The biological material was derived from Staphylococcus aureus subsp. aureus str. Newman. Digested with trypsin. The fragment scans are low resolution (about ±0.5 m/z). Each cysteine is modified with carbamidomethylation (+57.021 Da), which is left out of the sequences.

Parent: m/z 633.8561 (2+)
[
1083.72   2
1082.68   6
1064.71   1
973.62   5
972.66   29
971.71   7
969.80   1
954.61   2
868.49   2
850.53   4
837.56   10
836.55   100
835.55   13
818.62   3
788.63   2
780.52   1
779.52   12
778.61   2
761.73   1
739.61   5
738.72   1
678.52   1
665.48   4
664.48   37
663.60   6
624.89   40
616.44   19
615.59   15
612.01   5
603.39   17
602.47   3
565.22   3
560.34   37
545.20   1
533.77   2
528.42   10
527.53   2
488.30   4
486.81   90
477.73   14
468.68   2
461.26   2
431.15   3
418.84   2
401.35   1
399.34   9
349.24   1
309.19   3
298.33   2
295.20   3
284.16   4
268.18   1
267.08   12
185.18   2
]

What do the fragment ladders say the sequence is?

The precursor is at m/z 633.8561, its charge is 2+, and its neutral mass is 1265.698 Da.

y series read C-terminus first; origin at water plus a proton (19.018):
y 185.18: +166.16 = an unread stretch
y 298.33: +113.15 = L/I
y 399.34: +101.01 = T
y 528.42: +129.08 = E
y 664.48: +136.06 = an unread stretch
y 779.52: +115.04 = D
y 836.55: +57.03 = G
y 972.66: +136.11 = an unread stretch
MH+ - last y ion: 294.04 = a gap consistent with F + F, or F + M(+15.99), or M + Y, or M(+15.99) + M(+15.99)

b series | from N-terminus | start H+ (1.007):
b2 295.20: +294.19 = a gap consistent with F + F, or F + M(+15.99), or M + Y, or M(+15.99) + M(+15.99)
b 488.30: +193.10 = an unread stretch
b 603.39: +115.09 = D
b 739.61: +136.22 = an unread stretch
b 868.49: +128.88 = E
b 1082.68: +214.19 = a gap consistent with D + V, or L/I + T
Between the last b ion and the whole peptide (MH+ - H2O): 166.01 = an unread stretch

Together the steps give [gap 294.19][gap 136.11]GD[gap 136.22]ETL[gap 166.16], with each open stretch written as its mass. L = Leu or Ile.

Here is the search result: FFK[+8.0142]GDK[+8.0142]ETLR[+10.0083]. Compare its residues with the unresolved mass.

294.19: FF, 294.137 by calculation
136.11: K[+8.0142], 136.109 by calculation
136.22: K[+8.0142], 136.109 by calculation
166.16: R[+10.0083], 166.109 by calculation
The whole peptide comes to 1265.698 Da, against 1265.698 measured.

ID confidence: 99%
Fragment ions: 836.55 [y7] | 486.81 [y8^2] | 624.89 [p-18^2] | 664.48 [y5] | 560.34 [y9^2] | 972.66 [y8] | 603.39 [b5] | 267.08 [a2] | 779.52 [y6] | 837.56 [y7+i] | 528.42 [y4] | 399.34 [y3] | 1082.68 [b9] | 973.62 [y8+i] | 739.61 [b6] | 488.30 [b4] | 850.53 [b7-18] | 665.48 [y5+i] | 818.62 [y7-18] | 295.20 [b2] | 185.18 [y1] | 418.84 [y7^2] | 1083.72 [b9+i] | 298.33 [y2] | 954.61 [y8-18] | 868.49 [b7] | 780.52 [y6+i]